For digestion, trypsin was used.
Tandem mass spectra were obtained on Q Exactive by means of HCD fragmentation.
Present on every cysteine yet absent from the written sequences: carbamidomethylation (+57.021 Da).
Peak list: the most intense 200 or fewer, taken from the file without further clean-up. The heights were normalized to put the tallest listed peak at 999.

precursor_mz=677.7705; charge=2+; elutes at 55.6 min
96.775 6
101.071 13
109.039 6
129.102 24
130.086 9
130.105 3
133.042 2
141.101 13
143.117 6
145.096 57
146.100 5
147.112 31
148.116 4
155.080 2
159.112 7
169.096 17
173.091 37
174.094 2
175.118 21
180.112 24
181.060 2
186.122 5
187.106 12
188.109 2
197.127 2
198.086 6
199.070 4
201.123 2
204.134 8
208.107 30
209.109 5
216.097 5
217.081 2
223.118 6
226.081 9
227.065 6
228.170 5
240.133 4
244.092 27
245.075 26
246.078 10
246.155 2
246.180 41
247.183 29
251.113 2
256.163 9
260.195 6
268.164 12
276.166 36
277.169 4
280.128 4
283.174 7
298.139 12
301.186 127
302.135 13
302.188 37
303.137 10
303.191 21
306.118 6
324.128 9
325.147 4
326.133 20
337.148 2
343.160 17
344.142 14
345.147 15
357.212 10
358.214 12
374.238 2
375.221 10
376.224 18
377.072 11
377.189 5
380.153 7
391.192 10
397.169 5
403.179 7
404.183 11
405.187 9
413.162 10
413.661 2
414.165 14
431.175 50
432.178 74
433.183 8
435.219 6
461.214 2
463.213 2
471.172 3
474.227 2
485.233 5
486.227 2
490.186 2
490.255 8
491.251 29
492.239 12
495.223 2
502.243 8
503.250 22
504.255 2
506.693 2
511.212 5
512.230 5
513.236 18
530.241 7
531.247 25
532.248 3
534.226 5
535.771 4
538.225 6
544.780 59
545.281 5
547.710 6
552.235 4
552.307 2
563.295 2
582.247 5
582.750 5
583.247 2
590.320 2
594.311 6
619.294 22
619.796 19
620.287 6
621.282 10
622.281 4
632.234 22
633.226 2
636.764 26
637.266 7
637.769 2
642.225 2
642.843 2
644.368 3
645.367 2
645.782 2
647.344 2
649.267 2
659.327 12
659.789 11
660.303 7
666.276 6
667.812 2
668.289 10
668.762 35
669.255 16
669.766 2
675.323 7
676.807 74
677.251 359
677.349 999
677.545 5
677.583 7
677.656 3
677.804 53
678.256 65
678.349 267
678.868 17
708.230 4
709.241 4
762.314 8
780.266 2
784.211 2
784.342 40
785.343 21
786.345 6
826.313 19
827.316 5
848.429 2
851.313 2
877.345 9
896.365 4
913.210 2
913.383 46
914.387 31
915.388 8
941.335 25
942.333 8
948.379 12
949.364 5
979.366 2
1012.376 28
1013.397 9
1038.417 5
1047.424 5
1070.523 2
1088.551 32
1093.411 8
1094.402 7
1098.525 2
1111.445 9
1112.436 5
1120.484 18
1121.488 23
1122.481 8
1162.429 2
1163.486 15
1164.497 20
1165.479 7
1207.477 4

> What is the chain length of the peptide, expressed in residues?
The peptide is 11 residues long.

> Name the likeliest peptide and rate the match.
- QDVADCQM(ox)TDR | 0.99

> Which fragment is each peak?
a1+ (101.07); imm C(cam) (133.04); y1+ (175.12); a2+ (216.10); b2-H2O+ (226.08); b2-NH3+ (227.07); b2+ (244.09); b3-H2O+ (325.15); b3-NH3+ (326.13); b3+ (343.16); y3+ (391.19); b4-NH3+ (397.17); y7++ (471.17); y4-CH4SO+ (474.23); y8++ (506.69); b5-H2O+ (511.21); y4+ (538.23); y9-NH3++ (547.71); prec-H2O++ (668.76); prec-NH3++ (669.26); y6-CH4SO+ (762.31); y6+ (826.31); y6+ 13C (827.32); y7-CH4SO+ (877.35); y7+ (941.34); y7+ 13C (942.33); y8-CH4SO+ (948.38); y8+ (1012.38); y9+ (1111.45)